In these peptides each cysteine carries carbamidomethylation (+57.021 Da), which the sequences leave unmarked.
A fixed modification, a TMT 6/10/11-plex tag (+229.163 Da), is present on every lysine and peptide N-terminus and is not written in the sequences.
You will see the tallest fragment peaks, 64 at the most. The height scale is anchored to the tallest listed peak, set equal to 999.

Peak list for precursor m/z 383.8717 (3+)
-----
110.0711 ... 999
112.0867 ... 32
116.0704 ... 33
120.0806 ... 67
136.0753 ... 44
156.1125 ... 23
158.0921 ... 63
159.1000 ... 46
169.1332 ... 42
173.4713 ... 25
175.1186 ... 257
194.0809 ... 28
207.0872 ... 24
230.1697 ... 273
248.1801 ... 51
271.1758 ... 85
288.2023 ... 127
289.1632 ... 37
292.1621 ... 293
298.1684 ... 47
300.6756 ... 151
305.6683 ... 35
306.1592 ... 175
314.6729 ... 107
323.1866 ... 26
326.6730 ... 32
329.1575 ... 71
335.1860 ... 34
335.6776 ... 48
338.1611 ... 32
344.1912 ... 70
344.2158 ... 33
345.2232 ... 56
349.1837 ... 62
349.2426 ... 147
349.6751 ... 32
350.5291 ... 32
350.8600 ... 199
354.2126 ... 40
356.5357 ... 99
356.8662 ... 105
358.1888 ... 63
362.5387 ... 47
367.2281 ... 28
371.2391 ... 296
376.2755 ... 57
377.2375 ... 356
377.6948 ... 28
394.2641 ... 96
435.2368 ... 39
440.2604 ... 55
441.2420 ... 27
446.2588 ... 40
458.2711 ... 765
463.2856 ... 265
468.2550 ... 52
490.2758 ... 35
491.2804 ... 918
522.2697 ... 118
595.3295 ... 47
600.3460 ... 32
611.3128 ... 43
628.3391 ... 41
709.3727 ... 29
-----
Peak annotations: 175.1186 (y1 +R), 288.2023 (y2 +I), 435.2368 (y3 +M(ox)), 522.2697 (y4 +S), 377.2375 (b1 +F), 491.2804 (b2 +N), 628.3391 (b3 +H), 314.6729 (b3(2+)), 358.1888 (b4(2+) +S), 158.0921 (y1-NH3), 271.1758 (y2-NH3), 371.2391 (y3-CH4SO), 458.2711 (y4-CH4SO), 595.3295 (y5-CH4SO), 709.3727 (y6-CH4SO), 611.3128 (b3-NH3), 305.6683 (b3-H2O(2+)), 306.1592 (b3-NH3(2+)), 349.1837 (b4-H2O(2+)), 349.6751 (b4-NH3(2+)), 349.2426 (a1), 463.2856 (a2), 600.3460 (a3), 362.5387 (p-CH4SO(3+)), 110.0711 (immonium H), 112.0867 (immonium R-NH3), 120.0806 (immonium F), 230.1697 (tag ion)
Top hit: FNHSM(ox)IR (99%)
PTMs: oxidation on M5
Formula: C47[13C]4H81N14[15N]O13S
Calculated mass: 1148.5964 Da
Error: -2.7 ppm
Cleavages seen: 6 of 6
Organism: Chaetomium thermophilum
Residues the ladder does not order: none

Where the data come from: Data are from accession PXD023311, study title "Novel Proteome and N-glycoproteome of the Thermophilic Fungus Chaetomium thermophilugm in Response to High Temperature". Sampled organism(s): Thermochaetoides thermophila. Sample details: strain: CGMCC 3.17990; material: mycelium; medium: CCM medium; time: 3 days growth; temperature: 30, 50 and 55 °C mixed in one TMT set; fraction: 4. Proteins were subjected to digestion with trypsin. Acquisition: HCD on Q Exactive Plus.